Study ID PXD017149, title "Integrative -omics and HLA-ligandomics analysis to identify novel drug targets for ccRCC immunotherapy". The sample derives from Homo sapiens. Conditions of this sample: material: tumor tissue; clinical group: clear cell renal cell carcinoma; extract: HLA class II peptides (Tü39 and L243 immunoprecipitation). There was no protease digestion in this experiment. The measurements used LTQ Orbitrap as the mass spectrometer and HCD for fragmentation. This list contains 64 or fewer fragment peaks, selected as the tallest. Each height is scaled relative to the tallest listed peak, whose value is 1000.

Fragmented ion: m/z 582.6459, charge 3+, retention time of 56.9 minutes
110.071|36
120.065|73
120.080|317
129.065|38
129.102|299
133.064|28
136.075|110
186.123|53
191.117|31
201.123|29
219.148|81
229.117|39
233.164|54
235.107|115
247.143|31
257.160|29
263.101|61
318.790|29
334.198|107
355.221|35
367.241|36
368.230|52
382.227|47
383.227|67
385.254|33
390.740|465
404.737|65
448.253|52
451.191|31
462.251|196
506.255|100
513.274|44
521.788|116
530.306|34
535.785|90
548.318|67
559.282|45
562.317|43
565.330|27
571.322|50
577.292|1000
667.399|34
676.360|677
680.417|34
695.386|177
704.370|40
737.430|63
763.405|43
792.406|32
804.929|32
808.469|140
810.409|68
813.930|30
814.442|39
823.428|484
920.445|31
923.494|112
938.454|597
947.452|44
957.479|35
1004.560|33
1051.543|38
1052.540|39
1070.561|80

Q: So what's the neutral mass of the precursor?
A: Take the m/z, subtract 1.00728, multiply what remains by 3, and you get 1744.916 Da.

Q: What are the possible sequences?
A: AGKKYFIDFVARETT 99%

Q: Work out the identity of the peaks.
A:
ion	m/z
y1	120.065
b3-H2O^2+	120.080
b2	129.065
imm Y	136.075
int GK	186.123
int ID-CO	201.123
int FV-CO	219.148
int ID	229.117
int DF-CO	235.107
int FV	247.143
b3	257.160
int DF	263.101
b4-H2O	367.241
b4-NH3	368.230
b4	385.254
b7^2+	404.737
b8^2+	462.251
y4	506.255
b5-H2O	530.306
b9^2+	535.785
b5	548.318
y5-H2O	559.282
y5	577.292
y6	676.360
b6	695.386
b13^2+	763.405
b14-H2O^2+	804.929
b7	808.469
b14^2+	813.930
y7	823.428
y8-H2O	920.445
b8	923.494
y8	938.454
y9	1051.543
y9 isotope	1052.540
b9	1070.561

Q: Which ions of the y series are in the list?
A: y1, y4, y5, y6, y7, y8 and y9.

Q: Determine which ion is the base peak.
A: Peak m/z 577.292 -> y5: the last 5 residues (ARETT), charge 1+.

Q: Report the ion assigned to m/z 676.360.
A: m/z 676.360 is identified as y6, representing the last 6 residues (VARETT), charge 1+.

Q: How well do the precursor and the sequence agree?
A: The calculated value is m/z 582.6455, and the resulting error is +0.6 ppm.